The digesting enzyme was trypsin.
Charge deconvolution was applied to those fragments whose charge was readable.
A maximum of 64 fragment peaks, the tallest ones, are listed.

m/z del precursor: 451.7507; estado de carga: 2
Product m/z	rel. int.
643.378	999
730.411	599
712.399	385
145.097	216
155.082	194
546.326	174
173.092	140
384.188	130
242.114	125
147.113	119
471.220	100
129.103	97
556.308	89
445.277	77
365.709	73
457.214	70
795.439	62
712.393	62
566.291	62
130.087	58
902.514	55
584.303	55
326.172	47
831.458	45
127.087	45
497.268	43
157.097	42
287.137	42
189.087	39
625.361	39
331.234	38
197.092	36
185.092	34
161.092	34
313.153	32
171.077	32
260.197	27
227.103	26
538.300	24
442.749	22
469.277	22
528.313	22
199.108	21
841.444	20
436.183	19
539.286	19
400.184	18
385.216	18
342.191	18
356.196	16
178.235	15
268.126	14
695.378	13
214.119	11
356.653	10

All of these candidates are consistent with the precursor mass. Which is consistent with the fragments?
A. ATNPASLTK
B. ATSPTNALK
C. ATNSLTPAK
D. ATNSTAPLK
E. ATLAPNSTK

Pick B, ATSPTNALK.

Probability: 99%
Marked peaks: y1-H2O (129.103) | y1-NH3 (130.087) | a2 (145.097) | y1 (147.113) | b2-H2O (155.082) | internal-SP-CO (157.097) | internal-TS-CO (161.092) | internal-TS-H2O (171.077) | b2 (173.092) | internal-SP (185.092) | internal-TS (189.087) | internal-PT (199.108) | b3-H2O (242.114) | y2 (260.197) | internal-TNA (287.137) | internal-PTN (313.153) | y3 (331.234) | y7++ (365.709) | internal-PTNA (384.188) | internal-SPTN (400.184) | precursor-H2O++ (442.749) | y4 (445.277) | y5-H2O (528.313) | y5 (546.326) | y6 (643.378) | y7-H2O (712.399) | y7 (730.411) | y8 (831.458)